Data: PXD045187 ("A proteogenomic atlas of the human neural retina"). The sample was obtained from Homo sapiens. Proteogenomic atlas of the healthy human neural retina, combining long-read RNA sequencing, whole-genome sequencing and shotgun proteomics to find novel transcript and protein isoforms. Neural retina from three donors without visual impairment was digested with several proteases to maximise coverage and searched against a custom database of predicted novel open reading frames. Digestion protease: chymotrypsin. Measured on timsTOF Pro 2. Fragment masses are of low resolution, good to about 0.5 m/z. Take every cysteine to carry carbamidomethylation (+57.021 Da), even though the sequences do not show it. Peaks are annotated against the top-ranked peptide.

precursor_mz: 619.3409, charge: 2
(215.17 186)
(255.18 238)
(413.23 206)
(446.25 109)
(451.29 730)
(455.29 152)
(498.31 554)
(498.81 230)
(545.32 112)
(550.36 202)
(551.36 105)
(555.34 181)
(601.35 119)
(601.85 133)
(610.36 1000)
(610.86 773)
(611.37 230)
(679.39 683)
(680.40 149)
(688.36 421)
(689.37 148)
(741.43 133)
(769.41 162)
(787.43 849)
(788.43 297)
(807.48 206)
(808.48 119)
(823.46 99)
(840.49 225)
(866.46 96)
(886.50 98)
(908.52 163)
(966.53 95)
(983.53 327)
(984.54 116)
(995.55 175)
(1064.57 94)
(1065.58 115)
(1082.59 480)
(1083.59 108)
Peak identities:
215.17 → a2
255.18 → y2
413.23 → b4-H2O
451.29 → y4
498.31 → y9(2+)
550.36 → y5
610.36 → precursor-H2O(2+)
679.39 → y6
680.40 → y6+i
688.36 → b6
689.37 → b6+i
769.41 → b7-H2O
787.43 → b7
788.43 → b7+i
807.48 → y7
808.48 → y7+i
866.46 → b8-H2O
908.52 → y8
966.53 → b9-NH3
983.53 → b9
984.54 → b9+i
995.55 → y9
1064.57 → b10-H2O
1065.58 → b10-NH3
1082.59 → b10
1083.59 → b10+i
Proposed sequence: EISTKEVPVVH
Conf.: very strong, 99%
Not ruled out: none
Theoretical neutral mass: 1236.6714 Da; Error: -3.4 ppm; Backbone bonds with an ion: 8 of 10; Protein: Band 4.1-like protein 3 (EPB41L3, Q9Y2J2); Position in protein: 969-979; Taxon: Homo sapiens; Termini: one end was not made by the enzyme